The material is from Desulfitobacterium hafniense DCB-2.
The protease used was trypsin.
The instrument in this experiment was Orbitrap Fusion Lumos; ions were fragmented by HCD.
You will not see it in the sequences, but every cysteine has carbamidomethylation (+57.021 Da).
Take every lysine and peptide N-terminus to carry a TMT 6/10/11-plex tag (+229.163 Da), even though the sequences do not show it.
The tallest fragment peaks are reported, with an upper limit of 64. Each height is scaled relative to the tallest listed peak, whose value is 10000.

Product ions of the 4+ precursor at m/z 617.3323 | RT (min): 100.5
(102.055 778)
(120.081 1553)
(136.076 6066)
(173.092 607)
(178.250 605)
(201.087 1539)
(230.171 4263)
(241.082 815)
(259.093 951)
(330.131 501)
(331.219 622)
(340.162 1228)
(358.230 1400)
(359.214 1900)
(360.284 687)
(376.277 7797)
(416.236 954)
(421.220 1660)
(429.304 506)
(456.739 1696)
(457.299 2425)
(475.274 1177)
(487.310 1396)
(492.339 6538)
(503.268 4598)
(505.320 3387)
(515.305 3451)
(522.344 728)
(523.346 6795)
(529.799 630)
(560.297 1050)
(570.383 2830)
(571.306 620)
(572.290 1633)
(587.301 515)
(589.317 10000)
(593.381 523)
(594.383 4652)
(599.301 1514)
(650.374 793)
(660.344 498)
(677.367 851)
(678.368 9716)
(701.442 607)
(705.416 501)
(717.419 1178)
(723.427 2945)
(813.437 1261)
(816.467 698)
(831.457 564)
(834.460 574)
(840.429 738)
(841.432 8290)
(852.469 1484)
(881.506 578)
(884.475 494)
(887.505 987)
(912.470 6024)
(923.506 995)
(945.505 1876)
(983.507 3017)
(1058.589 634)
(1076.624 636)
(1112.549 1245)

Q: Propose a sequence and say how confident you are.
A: QVLM[+15.9949]GGNIQESIADM[+15.9949]LEK
Certainty: firm, 99%
Close rivals: -

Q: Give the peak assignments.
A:
y1: 376.28
whole tag: 230.17
y2: 505.32
b3: 570.38
b2: 457.30
b7: 945.51
b1: 358.23
y2-H2O: 487.31
b4: 717.42
y6-CH4SO: 887.51
imm. E: 102.06
y5-CH4SO: 816.47
b8: 1058.59
y4-CH4SO: 701.44
b7-CH4SO: 881.51
b6: 831.46
a2: 429.30